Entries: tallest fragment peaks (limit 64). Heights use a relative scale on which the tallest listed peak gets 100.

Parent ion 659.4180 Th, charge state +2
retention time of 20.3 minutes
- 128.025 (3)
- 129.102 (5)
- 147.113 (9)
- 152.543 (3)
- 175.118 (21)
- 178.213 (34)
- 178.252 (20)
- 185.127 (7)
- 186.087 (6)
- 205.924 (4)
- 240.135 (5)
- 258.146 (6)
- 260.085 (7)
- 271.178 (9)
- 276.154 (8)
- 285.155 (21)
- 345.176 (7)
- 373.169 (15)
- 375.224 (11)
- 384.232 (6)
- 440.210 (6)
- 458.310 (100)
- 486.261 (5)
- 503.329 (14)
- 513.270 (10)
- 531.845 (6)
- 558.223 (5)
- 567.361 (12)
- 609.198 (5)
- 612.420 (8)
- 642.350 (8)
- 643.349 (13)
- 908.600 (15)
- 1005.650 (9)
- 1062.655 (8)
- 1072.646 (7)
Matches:
#1 LAAGPPAKPVGLVK (almost certain, 99%)
Elemental formula: C62H108N16O15
Theoretical neutral mass: 1316.8180 Da
Precursor error: +2.6 ppm
Bond coverage: 7 of 13
Assignments: 147.113 = y1; 612.420 = y6; 908.600 = y9; 1005.650 = y10; 503.329 = y10++; 1062.655 = y11; 531.845 = y11++; 567.361 = y12++; 185.127 = b2; 1072.646 = b12; 129.102 = y1-H2O

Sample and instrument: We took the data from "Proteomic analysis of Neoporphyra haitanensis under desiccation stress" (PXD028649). The sample was prepared from Pyropia haitanensis. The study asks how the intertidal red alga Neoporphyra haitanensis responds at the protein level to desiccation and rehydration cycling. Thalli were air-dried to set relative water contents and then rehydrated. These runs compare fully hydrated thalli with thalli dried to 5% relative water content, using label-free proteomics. Sample conditions: material: thalli; treatment: desiccation to 5% relative water content. The sample was digested using trypsin. Spectra from Orbitrap Fusion Lumos, fragmentation method HCD.